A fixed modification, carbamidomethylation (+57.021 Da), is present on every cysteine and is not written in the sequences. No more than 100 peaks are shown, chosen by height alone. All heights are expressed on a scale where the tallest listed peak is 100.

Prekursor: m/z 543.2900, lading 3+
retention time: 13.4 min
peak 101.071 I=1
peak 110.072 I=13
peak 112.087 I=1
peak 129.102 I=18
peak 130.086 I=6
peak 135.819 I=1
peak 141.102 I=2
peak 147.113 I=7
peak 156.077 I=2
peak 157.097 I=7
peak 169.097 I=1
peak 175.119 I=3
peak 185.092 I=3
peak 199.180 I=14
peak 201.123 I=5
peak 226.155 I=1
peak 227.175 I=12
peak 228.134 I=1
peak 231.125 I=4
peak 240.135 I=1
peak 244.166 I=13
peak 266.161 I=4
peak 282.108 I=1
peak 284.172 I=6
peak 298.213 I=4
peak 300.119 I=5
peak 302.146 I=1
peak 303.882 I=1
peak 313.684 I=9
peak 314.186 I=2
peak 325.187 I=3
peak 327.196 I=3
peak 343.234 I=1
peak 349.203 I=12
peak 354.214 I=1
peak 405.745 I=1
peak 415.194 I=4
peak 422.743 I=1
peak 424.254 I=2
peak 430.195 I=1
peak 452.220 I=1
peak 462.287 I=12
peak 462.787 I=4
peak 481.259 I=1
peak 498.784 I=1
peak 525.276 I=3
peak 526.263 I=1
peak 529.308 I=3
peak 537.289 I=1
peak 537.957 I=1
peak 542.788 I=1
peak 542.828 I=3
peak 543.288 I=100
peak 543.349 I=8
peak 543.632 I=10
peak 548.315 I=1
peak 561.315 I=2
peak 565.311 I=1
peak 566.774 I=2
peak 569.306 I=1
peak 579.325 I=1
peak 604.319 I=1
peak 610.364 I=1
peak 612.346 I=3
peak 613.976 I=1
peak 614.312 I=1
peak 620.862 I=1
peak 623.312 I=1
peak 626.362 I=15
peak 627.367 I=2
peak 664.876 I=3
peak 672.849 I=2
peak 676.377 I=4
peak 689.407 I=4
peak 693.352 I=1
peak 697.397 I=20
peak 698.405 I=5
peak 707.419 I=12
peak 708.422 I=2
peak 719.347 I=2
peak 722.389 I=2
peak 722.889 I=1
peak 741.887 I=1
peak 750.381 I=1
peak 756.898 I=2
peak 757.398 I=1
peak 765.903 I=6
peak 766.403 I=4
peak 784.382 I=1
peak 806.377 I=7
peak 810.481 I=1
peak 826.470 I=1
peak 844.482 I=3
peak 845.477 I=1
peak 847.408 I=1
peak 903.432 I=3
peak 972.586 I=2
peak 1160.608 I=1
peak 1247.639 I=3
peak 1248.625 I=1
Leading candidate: PSDLNEKHPNLVHK (near certain, 99%)
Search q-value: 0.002 | Protein: Glycogen debranching enzyme (AGL, P35573) | Neutral mass: 1626.848 Da | Cleavage: one end was not made by the enzyme
Fragment assignments: immonium H (110.072) | y1-H2O (129.102) | y1-NH3 (130.086) | y1 (147.113) | a2 (157.097) | b2 (185.092) | y2-H2O (266.161) | b3-H2O (282.108) | y2 (284.172) | b3 (300.119) | int(PNL) (325.187) | y6^2 (354.214) | y7^2 (422.743) | int(PNLV) (424.254) | int(SDLN) (430.195) | b8-H2O^2 (452.220) | prec-H2O^3 (537.289) | prec^3 (543.288) | int(PNLVH) (561.315) | b10^2 (566.774) | y5 (610.364) | b11^2 (623.312) | y11^2 (664.876) | b12^2 (672.849) | y6 (707.419) | y6 13C (708.422) | y12^2 (722.389) | y12^2 13C (722.889) | y13-H2O^2 (756.898) | y13-H2O^2 13C (757.398) | y13^2 (765.903) | y13^2 13C (766.403) | b7 (784.382) | y7 (844.482) | b8-H2O (903.432)

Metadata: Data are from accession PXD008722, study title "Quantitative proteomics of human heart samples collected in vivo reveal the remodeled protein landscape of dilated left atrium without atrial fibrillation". Sample organism: Homo sapiens. The sample: material: right atrium biopsy; clinical group: mitral valve regurgitation; fraction: 1. The proteins underwent trypsin digestion. The fragmentation method was HCD, and the measurements were made on Q Exactive.